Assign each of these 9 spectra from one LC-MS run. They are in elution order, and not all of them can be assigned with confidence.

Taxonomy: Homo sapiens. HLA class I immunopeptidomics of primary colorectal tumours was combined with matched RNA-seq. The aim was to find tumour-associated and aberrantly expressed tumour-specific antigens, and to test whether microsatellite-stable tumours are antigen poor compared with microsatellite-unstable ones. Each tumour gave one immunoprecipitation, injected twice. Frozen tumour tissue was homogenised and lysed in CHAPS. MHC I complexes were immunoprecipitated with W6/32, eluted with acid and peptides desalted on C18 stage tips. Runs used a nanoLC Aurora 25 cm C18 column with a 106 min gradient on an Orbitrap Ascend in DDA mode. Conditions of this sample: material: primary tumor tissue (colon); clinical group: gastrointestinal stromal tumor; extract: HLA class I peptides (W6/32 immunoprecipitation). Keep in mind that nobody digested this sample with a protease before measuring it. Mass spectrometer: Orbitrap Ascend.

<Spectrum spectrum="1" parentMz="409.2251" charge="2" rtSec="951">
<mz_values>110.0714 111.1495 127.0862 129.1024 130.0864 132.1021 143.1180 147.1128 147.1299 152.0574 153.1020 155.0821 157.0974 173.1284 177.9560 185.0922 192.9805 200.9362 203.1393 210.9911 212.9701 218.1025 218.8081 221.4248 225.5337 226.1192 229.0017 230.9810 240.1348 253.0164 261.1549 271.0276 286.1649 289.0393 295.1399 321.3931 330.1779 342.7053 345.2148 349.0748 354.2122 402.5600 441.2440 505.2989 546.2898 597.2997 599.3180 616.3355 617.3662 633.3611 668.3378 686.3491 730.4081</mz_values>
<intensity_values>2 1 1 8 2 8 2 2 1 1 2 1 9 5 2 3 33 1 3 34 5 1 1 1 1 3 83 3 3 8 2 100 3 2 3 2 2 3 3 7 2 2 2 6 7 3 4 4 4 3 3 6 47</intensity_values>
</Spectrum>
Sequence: SPQKSSAL (confidence 0.95)
Ions assigned:
132.1021  y1
157.0974  a2
185.0922  b2
203.1393  y2
295.1399  b3-18
354.2122  internal-PQK
441.2440  b4
505.2989  y5
597.2997  b6-18
599.3180  internal-PQKSSA
616.3355  y6-17
633.3611  y6
668.3378  b7-18
686.3491  b7
730.4081  y7

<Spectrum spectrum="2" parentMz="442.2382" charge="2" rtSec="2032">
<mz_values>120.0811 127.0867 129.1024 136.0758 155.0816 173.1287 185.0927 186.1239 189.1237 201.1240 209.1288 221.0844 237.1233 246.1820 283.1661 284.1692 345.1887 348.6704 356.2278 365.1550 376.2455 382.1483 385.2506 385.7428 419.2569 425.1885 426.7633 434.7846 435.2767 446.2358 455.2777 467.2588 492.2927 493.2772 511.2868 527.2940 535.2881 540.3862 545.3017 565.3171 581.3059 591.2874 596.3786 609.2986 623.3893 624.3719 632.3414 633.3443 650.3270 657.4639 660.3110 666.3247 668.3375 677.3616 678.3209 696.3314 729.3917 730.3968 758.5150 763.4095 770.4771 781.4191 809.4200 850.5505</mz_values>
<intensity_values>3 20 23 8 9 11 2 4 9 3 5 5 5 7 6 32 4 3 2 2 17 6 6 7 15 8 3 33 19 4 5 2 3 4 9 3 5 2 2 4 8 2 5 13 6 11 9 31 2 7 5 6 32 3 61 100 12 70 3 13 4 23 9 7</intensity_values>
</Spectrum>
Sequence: unknown

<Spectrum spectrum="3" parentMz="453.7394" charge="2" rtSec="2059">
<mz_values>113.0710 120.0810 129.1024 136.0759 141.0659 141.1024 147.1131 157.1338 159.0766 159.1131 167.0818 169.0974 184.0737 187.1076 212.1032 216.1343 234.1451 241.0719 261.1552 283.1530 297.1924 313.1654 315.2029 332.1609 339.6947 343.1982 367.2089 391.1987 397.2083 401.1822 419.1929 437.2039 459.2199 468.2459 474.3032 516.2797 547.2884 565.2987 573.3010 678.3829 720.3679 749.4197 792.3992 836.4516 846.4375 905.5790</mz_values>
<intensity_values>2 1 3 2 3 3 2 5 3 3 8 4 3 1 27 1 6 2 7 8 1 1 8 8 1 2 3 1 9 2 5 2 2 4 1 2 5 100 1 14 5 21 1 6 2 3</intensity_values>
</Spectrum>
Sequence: SVFGSNPKA (confidence 0.85)
Ions assigned:
120.0810  imm. F
159.1131  a2
169.0974  b2-18
187.1076  b2
297.1924  y3-18
315.2029  y3
391.1987  b4
516.2797  y5
573.3010  y6
720.3679  y7
Another precursor seems to contribute: ASAIPAYSK (2+), giving y1 147.1131, b2 159.0766, y2 234.1451, b4 343.1982, y3 397.2083, y4 468.2459, y5 565.2987, y6 678.3829, y7 749.4197, y8 836.4516

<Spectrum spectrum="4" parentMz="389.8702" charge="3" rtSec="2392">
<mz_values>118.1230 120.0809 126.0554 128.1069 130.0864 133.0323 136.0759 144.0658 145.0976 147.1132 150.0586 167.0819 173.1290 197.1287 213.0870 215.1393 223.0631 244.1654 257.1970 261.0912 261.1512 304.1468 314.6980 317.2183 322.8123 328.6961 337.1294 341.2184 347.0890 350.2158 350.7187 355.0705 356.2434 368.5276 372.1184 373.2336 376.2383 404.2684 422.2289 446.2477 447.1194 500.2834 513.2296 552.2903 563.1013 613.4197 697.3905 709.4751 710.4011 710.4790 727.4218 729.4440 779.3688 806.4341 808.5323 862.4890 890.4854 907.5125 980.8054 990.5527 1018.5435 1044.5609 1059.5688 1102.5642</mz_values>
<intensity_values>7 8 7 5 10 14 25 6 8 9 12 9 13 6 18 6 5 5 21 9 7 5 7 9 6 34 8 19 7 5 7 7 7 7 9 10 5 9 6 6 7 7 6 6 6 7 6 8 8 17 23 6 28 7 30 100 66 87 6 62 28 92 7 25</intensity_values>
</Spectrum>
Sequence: RTLERAYQM (confidence 0.90)
Ions assigned:
136.0759  imm. Y
150.0586  y1
261.0912  y2-17
328.6961  b5(2+)
500.2834  b4
710.4011  b6-17
727.4218  b6
862.4890  a7
890.4854  b7
990.5527  a8
1018.5435  b8

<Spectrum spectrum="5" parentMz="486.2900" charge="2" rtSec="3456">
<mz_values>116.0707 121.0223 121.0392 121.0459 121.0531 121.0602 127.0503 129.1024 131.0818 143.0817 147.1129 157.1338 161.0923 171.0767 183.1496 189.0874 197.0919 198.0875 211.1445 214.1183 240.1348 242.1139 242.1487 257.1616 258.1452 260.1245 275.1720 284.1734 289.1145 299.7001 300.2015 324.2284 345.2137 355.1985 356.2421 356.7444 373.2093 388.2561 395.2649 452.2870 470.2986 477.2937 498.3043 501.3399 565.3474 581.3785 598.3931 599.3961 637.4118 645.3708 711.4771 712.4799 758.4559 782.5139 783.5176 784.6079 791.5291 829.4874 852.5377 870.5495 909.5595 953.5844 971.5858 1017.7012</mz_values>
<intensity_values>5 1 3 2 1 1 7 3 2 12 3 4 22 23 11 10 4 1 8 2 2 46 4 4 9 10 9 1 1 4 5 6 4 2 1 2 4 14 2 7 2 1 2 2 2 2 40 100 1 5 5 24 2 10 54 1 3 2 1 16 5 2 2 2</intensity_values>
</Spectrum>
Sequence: AAALFTIHK (confidence 0.75)
Ions assigned:
129.1024  y1-18
143.0817  b2
147.1129  y1
214.1183  b3
284.1734  y2
498.3043  y4
645.3708  y5
758.4559  y6
829.4874  y7
Another precursor seems to contribute: TSALPIIQK (2+), giving b2 189.0874, b3 260.1245, y2 275.1720, b4 373.2093, y3 388.2561, y4 501.3399, y5 598.3931, y6 711.4771, y7 782.5139

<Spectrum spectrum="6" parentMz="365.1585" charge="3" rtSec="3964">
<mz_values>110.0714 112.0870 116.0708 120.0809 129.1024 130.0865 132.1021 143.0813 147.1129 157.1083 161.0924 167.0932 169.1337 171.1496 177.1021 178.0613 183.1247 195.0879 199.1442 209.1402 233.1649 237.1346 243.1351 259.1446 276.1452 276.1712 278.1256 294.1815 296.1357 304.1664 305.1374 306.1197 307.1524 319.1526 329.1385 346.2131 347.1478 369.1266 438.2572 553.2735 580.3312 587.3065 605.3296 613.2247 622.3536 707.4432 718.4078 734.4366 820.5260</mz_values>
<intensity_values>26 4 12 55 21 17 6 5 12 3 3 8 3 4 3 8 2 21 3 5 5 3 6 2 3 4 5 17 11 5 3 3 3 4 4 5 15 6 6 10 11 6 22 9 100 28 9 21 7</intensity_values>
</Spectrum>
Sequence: unassigned

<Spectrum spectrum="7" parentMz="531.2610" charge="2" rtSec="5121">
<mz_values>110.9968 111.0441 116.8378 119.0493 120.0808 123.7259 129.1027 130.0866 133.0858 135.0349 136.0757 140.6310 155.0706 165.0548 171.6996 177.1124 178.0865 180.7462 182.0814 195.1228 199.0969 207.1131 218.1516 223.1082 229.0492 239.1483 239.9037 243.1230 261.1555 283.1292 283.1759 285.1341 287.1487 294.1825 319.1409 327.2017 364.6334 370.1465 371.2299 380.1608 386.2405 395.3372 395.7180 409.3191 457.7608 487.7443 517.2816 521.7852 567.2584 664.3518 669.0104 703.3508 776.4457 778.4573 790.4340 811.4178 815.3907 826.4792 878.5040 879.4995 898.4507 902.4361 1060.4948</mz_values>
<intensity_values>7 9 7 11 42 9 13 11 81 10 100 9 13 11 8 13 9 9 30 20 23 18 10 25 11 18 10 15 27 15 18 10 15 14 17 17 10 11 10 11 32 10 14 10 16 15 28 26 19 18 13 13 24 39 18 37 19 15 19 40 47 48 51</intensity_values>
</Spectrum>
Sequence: YSFFMPAAK (confidence 0.99)
Ions assigned:
120.0808  imm. F
129.1027  y1-18
130.0866  y1-17
136.0757  imm. Y
218.1516  y2
223.1082  a2
380.1608  b3-18
386.2405  y4
517.2816  y5
664.3518  y6
811.4178  y7
898.4507  y8

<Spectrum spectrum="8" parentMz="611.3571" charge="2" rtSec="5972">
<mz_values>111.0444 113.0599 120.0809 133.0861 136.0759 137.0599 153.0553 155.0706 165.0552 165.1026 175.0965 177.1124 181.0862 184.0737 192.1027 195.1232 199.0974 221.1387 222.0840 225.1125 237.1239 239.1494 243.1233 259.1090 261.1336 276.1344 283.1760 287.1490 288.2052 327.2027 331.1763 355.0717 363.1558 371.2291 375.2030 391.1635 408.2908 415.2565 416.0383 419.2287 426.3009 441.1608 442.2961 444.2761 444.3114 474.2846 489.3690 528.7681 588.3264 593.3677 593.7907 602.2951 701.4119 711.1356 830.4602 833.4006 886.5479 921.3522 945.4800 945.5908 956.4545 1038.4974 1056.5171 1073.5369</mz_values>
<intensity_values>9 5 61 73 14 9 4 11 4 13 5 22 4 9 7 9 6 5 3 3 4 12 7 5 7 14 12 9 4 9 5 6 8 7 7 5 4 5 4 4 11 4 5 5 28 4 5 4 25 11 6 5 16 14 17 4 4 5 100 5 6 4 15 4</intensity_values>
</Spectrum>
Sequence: not identified
Several fragments fit a peptide of similar m/z: FQDEINWRL (2+), giving b2 276.1344, y2 288.2052, b3 391.1635, y3 474.2846, y4 588.3264, y5 701.4119, y7 945.4800, y8 1073.5369

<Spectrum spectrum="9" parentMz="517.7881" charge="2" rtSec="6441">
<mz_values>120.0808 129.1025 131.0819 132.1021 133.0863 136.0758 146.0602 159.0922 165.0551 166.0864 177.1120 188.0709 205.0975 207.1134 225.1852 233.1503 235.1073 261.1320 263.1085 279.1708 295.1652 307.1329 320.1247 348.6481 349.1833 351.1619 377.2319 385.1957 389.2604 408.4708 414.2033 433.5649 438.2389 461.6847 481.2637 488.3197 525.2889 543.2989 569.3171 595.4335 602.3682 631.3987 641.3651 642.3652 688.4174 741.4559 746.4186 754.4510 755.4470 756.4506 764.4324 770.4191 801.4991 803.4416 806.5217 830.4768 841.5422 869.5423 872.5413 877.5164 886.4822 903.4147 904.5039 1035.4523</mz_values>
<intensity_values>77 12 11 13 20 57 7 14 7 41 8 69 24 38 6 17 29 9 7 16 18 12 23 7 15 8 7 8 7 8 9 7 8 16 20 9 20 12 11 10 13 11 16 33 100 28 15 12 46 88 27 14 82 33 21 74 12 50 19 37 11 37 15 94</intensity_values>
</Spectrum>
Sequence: KLFVGGLDW (confidence 0.85)
Ions assigned:
120.0808  imm. F
159.0922  imm. W
205.0975  y1
320.1247  y2
389.2604  b3
488.3197  b4
602.3682  b6
830.4768  b8